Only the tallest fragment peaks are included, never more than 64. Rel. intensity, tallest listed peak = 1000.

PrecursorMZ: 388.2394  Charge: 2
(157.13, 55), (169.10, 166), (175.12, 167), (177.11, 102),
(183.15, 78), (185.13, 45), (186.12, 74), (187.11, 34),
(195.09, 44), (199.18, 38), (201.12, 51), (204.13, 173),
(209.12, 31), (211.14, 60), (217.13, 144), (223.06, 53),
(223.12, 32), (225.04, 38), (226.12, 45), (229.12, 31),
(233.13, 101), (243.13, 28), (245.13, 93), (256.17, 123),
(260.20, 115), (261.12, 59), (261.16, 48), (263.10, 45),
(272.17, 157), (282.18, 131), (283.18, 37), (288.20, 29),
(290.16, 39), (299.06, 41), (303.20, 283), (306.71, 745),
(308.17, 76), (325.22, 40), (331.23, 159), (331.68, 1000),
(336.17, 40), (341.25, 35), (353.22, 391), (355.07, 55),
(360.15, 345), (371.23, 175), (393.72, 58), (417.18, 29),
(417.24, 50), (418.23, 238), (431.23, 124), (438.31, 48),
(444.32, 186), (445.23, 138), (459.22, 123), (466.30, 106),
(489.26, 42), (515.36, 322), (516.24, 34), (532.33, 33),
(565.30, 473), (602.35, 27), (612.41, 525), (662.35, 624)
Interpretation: YPAIAIK
Assignment confidence: 98%
Molecular formula: C38H62N8O9
Theoretical neutral mass: 774.4640 Da
Precursor mass error: +0.3 ppm
Matched intensity: 33%
Backbone bonds with an ion: 5 of 6
Assignments:
| m/z | ion |
|---|---|
| 233.13 | a2 |
| 256.17 | internal AIA |
| 260.20 | y2 |
| 261.12 | b2 |
| 282.18 | internal PAI |
| 306.71 | y6^2 |
| 331.23 | y3 |
| 353.22 | internal PAIA |
| 444.32 | y4 |
| 466.30 | internal PAIAI |
| 515.36 | y5 |
| 612.41 | y6 |

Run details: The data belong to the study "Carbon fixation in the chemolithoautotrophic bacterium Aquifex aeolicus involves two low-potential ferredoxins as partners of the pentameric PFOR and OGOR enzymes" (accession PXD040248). Sample origin: Aquifex aeolicus. Experimental condition: strain: VF5; material: cells; medium: SME mineral medium with thiosulfate under H2/CO2; time: late exponential phase; extract: total protein extract (5% SDS), S-Trap digestion. The protease used was trypsin. Fragmentation was carried out by HCD, with Q Exactive as the instrument.